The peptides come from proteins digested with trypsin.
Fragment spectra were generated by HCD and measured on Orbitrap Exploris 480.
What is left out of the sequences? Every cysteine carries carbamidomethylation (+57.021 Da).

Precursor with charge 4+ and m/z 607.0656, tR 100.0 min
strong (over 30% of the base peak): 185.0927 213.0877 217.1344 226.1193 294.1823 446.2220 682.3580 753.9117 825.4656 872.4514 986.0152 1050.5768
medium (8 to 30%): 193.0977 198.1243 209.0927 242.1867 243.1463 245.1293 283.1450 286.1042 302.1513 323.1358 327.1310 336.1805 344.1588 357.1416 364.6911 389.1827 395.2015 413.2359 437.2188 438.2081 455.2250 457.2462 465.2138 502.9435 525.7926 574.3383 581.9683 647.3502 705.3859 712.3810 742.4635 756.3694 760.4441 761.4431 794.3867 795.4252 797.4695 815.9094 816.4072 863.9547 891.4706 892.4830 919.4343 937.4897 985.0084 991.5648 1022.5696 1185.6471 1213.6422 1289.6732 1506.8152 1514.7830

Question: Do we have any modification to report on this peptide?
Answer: No modification to report.

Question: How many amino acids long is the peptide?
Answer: 20 residues.

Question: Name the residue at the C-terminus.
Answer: Lysine (K)

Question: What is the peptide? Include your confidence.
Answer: PDNKPFGYPFDRPVLPQYFK [firm, 99%]

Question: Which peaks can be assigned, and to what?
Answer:
* 185.0927 = a2
* 198.1243 = PQ-CO internal
* 213.0877 = b2
* 217.1344 = PF-CO internal
* 226.1193 = PQ internal
* 243.1463 = NK internal
* 245.1293 = PF internal
* 294.1823 = y2
* 302.1513 = PFG internal
* 327.1310 = b3
* 389.1827 = PQY internal
* 437.2188 = b4-H2O
* 455.2250 = b4
* 457.2462 = y3
* 465.2138 = PFGY internal
* 502.9435 = y12+++
* 574.3383 = y9++
* 581.9683 = b15+++
* 682.3580 = y5
* 705.3859 = y11++
* 712.3810 = PFDRPV internal
* 753.9117 = y12++
* 756.3694 = b7
* 815.9094 = b14++
* 816.4072 = b14++ M+1
* 863.9547 = y14++
* 872.4514 = b15++
* 919.4343 = b8
* 937.4897 = y15++
* 985.0084 = b17++
* 986.0152 = y16++
* 991.5648 = y8
* 1506.8152 = y12